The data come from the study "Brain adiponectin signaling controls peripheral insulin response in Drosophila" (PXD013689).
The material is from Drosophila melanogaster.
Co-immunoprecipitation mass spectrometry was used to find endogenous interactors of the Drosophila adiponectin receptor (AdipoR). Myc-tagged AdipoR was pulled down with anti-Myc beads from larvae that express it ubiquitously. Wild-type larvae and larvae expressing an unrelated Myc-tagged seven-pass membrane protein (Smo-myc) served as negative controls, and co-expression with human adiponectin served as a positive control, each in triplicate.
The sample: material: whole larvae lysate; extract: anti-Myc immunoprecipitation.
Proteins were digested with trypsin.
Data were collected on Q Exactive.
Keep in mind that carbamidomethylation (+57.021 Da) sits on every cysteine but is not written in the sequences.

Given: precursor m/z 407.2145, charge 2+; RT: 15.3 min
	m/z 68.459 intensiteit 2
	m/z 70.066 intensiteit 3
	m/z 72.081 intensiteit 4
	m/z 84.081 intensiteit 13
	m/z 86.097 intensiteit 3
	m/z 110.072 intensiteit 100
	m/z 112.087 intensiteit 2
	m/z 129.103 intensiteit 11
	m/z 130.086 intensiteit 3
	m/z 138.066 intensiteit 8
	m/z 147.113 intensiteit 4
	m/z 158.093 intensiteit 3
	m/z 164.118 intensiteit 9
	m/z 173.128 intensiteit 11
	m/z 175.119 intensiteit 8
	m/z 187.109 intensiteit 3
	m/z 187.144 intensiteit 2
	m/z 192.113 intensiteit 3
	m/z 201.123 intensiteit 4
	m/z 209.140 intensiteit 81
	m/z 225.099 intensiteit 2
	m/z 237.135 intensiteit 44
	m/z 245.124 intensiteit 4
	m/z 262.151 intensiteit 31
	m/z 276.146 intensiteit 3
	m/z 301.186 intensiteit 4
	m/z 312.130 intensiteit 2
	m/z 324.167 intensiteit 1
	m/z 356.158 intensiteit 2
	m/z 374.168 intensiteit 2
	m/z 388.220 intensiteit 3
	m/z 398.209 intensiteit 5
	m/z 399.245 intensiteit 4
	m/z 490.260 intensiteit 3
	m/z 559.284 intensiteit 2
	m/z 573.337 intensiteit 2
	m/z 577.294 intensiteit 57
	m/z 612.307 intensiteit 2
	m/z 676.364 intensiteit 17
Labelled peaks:
mz,ion
110.072,imm(H)
209.140,a2
577.294,y5
237.135,b2
262.151,y2
676.364,y6
175.119,y1
398.209,parent-H2O^2
72.081,imm(V)
245.124,y2-NH3
187.109,internal-VS
490.260,y4
158.093,y1-NH3
374.168,y3-NH3
112.087,imm(R-NH3)
559.284,y5-H2O
324.167,b3
Shortlist:
#1 HVSVESR | 99%
Modified residues: none
Theoretical neutral mass: 812.4141 Da
Precursor error: +0.5 ppm
Bond coverage: 5 of 6
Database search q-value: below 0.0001
Protein match: Protein smoothened (smo, P91682)
Location: 678-684
Taxon: Drosophila melanogaster
Precursor neutral mass: 812.414 Da
Order not fixed by the main ion series: V4-E5